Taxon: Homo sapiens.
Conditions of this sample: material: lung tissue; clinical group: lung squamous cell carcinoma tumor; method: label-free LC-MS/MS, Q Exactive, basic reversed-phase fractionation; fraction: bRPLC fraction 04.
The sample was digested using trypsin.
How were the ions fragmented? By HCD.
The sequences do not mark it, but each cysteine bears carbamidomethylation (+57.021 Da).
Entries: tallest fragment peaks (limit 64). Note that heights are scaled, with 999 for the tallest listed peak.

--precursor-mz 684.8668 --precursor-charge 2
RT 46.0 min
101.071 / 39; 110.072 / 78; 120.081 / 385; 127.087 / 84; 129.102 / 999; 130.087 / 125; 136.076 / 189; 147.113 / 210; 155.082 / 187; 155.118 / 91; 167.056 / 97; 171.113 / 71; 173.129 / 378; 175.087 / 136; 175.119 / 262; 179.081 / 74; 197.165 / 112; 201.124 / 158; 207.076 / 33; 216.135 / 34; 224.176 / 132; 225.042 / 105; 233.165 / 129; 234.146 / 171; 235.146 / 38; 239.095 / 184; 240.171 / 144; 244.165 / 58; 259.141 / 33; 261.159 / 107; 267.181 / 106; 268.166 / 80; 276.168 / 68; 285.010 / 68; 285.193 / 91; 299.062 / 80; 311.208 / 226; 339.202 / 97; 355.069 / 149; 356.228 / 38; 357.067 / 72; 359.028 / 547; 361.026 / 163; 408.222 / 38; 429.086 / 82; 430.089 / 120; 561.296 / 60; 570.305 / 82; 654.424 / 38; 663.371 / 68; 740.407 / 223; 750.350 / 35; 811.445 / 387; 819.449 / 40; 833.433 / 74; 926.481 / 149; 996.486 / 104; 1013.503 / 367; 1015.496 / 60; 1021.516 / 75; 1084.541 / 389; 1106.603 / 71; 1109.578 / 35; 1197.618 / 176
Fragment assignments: 1084.54 (y10) | 811.45 (y7) | 120.08 (imm. F) | 1013.50 (y9) | 175.12 (y1) | 740.41 (y6) | 1197.62 (y11) | 926.48 (y8) | 267.18 (b2-18) | 996.49 (y9-17) | 339.20 (b3-17) | 285.19 (b2) | 570.31 (y4) | 268.17 (b2-17) | 276.17 (y2) | 356.23 (b3) | 259.14 (y2-17)
Putative peptide: [+43.0058]-KLASDAGIFFTR
Chance of being right: 0.99
Mods: carbamylation on the N-terminus | Formula: C62H97N17O18 | Calculated mass: 1367.7197 Da | Intensity explained: 33% | Protein match: Endophilin-B2 (SH3GLB2, Q9NR46) | Protein's organism: Homo sapiens | Neutral mass: 1367.719 Da